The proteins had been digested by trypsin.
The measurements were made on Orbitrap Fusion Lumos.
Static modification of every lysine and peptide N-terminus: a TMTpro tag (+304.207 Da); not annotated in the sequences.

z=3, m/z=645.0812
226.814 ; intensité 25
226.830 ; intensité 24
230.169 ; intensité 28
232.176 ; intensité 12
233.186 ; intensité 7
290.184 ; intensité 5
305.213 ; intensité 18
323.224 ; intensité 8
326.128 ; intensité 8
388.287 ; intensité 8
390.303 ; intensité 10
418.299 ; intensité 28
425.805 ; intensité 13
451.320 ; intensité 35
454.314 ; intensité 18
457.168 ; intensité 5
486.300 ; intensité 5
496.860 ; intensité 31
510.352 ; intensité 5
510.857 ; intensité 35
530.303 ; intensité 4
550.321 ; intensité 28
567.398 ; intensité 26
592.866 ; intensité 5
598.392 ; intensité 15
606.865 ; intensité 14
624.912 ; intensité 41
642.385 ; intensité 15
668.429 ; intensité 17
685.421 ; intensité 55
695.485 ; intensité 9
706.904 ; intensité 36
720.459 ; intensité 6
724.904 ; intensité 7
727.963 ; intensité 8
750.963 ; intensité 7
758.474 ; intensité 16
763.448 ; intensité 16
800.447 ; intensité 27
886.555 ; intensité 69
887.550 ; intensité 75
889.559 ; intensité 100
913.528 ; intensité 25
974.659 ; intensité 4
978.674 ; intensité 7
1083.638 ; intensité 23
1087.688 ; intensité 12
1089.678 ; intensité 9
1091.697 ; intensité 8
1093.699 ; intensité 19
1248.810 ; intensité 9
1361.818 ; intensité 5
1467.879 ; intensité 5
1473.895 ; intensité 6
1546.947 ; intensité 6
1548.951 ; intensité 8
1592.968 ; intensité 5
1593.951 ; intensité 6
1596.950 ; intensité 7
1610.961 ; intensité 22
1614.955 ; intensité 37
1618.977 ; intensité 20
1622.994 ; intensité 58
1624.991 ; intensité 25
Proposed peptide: LKGILDSFK
Posterior probability: 99%
Modified residues: only the fixed ones; Formula: C72[13C]21H156N14[15N]6O22; Cleavages seen: 8 of 8; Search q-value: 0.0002; Order taken from the database: none
Annotation: 451.320 -> y_1; 598.392 -> y_2; 685.421 -> y_3; 800.447 -> y_4; 913.528 -> y_5; 1083.638 -> y_7; 758.474 -> y_8 2+; 418.299 -> b_1; 425.805 -> b_2 2+; 454.314 -> b_3 2+; 510.857 -> b_4 2+; 567.398 -> b_5 2+; 1248.810 -> b_6; 624.912 -> b_6 2+; 668.429 -> b_7 2+; 390.303 -> a_1; 305.213 -> intact tag